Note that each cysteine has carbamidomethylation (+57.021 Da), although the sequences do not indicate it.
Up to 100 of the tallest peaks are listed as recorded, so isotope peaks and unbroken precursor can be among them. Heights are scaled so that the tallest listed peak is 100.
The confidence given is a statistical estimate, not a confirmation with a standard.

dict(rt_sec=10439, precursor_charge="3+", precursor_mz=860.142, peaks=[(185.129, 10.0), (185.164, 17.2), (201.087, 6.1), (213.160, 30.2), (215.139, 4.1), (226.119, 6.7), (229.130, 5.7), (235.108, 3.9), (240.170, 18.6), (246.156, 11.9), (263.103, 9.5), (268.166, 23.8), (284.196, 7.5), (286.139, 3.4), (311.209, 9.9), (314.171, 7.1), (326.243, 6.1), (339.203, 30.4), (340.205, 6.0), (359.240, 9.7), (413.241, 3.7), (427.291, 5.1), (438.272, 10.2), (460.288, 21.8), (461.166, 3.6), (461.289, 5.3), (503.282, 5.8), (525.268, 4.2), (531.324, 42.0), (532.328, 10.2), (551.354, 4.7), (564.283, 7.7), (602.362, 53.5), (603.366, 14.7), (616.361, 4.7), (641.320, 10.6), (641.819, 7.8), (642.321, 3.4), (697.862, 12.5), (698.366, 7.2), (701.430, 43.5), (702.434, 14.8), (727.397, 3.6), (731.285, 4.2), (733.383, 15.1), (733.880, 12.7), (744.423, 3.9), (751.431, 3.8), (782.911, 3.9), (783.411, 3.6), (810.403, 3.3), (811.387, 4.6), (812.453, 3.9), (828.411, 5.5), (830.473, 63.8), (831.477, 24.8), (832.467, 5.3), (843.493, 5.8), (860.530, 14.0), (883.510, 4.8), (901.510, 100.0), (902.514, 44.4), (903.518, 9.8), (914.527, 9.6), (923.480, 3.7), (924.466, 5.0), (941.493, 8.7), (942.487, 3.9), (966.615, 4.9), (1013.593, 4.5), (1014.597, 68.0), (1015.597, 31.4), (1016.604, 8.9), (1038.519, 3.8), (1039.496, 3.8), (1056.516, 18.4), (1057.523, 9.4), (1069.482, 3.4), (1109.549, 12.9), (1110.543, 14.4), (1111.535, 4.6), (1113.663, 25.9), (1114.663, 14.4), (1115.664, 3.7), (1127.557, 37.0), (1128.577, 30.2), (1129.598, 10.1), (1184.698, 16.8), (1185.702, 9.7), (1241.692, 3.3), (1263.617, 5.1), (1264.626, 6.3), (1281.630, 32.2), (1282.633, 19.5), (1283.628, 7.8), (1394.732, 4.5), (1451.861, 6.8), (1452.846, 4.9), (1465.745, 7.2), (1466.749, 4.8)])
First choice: VLLTNDDGIDAPGLAVLAEVAATIAR (confidence 0.99)
PTMs: none; Formula: C113H192N30O38; Calculated mass: 2577.4014 Da; Order not shown by the fragments: V1-L2, N5-G8, P12-G13, A25-R26
What each peak is: y2 at 246.156 | y3 at 359.240 | y4 at 460.288 | y5 at 531.324 | y6 at 602.362 | y7 at 701.430 | y8 at 830.473 | y9 at 901.510 | y10 at 1014.597 | y11 at 1113.663 | y12 at 1184.698 | y15 at 1451.861 | b2 at 213.160 | b3 at 326.243 | b4 at 427.291 | b8 at 828.411 | b9 at 941.493 | b10 at 1056.516 | b11 at 1127.557 | b13 at 1281.630 | b15 at 1465.745 | y2-NH3 at 229.130 | b8-H2O at 810.403 | b8-NH3 at 811.387 | b9-H2O at 923.480 | b9-NH3 at 924.466 | b10-H2O at 1038.519 | b10-NH3 at 1039.496 | b11-H2O at 1109.549 | b13-H2O at 1263.617 | a2 at 185.164 | internal-LA at 185.129 | internal-AE at 201.087 | internal-LT at 215.139 | internal-APG at 226.119 | internal-PGL at 268.166 | internal-LAV at 284.196 | internal-DGI at 286.139 | internal-LAE at 314.171 | internal-APGL at 339.203 | internal-VLAE at 413.241 | internal-PGLAV at 438.272 | internal-PGLAVL at 551.354 | internal-APGL 13C at 340.205 | y4 13C at 461.289 | y5 13C at 532.328 | y6 13C at 603.366 | y7 13C at 702.434 | y8 13C at 831.477 | y9 13C at 902.514 | y9 13C2 at 903.518 | y10 13C at 1015.597 | y10 13C2 at 1016.604 | b10 13C at 1057.523 | y11 13C at 1114.663 | y11 13C2 at 1115.664 | y12 13C at 1185.702 | b13-H2O 13C at 1264.626 | b13 13C at 1282.633 | b13 13C2 at 1283.628 | b15 13C at 1466.749

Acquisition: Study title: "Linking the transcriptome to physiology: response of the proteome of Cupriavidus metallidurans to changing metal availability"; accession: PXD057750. The sample analysed here came from Cupriavidus metallidurans CH34. Sample details: medium: Tris-buffered mineral salt medium with sodium gluconate. Protease for the digest: trypsin. Recorded with HCD fragmentation (instrument: Orbitrap Exploris 480).